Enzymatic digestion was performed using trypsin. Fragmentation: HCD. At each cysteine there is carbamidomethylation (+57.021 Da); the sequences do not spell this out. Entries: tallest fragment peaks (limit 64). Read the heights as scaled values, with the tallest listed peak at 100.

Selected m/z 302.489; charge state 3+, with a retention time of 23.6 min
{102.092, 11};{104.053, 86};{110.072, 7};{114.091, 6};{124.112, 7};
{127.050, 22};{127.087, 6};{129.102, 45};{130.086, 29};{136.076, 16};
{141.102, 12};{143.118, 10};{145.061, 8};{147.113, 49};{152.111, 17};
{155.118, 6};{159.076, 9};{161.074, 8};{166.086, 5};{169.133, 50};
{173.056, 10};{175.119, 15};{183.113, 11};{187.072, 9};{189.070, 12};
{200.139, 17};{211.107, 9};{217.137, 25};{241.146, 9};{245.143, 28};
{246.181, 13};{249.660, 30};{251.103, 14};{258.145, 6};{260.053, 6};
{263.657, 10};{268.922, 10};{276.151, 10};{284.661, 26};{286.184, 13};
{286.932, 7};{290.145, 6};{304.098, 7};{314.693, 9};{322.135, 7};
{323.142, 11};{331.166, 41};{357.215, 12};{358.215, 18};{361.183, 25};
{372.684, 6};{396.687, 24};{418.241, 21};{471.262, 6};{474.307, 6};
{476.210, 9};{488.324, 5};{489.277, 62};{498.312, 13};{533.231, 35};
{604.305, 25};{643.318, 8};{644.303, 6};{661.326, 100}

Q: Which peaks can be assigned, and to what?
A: 147.113 (y(1)+ +K), 152.111 (y(2)++ +R), 418.241 (y(3)+ +D), 489.277 (y(4)+ +A), 245.143 (y(4)++), 604.305 (y(5)+ +D), 661.326 (y(6)+ +G), 331.166 (y(6)++), 396.687 (y(7)++ +M), 129.102 (y(1)-H2O+), 130.086 (y(1)-NH3+), 286.184 (y(2)-NH3+), 643.318 (y(6)-H2O+), 644.303 (y(6)-NH3+), 217.137 (a(2)+), 145.061 (int GD-CO), 159.076 (int DA-CO), 161.074 (int MG-CO), 173.056 (int GD), 187.072 (int DA), 189.070 (int MG), 304.098 (int MGD), 104.053 (imm(M))

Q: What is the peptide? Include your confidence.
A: IMGDADRK, 0.99

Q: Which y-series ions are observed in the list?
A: y1, y2, y3, y4, y5, y6 and y7.

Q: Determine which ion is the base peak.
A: Peak at m/z 661.326, assigned y(6)+: the last 6 residues (GDADRK), charge 1+.